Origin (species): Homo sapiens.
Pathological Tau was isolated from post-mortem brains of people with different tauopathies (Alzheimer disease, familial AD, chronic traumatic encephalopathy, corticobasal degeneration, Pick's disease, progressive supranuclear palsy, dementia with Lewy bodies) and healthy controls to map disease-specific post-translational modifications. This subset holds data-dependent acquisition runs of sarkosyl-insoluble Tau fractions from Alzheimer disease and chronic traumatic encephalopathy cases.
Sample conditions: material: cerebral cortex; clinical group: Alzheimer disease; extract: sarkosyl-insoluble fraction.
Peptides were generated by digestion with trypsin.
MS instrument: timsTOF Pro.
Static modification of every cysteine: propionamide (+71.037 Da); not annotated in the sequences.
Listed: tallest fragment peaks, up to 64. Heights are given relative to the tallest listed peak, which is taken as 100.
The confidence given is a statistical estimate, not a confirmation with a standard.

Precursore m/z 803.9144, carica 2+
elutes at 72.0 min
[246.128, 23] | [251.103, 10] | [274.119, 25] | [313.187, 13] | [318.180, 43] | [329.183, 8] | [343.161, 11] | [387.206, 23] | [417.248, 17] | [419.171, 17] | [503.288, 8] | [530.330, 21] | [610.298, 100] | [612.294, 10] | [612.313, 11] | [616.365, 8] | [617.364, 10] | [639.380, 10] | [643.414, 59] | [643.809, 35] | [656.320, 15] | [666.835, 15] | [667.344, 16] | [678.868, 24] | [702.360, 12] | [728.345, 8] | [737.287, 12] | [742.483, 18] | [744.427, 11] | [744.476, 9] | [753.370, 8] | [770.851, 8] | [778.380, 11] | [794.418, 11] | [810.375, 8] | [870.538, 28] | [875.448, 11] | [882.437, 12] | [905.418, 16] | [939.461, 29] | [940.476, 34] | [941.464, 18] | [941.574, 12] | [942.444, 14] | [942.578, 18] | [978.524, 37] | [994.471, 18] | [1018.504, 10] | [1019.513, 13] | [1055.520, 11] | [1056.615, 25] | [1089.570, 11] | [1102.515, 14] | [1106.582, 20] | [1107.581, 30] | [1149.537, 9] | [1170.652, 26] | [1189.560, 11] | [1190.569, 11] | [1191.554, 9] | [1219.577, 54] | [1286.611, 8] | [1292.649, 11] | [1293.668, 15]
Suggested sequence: YSWDNAQVILVGNK - about even, 50%; or YSWDNAQVLLVGNK - about even, 50%
The sequence fits with Ile and with Leu.
Precursor neutral mass: 1605.814 Da
Peak labels for the leading candidate:
b2	251.103
y3	318.180
y4	417.248
b3-18	419.171
y5	530.330
y6	643.414
y12^2+	678.868
b6	737.287
y7	742.483
y8	870.538
y9	941.574
y11	1170.652
b10	1190.569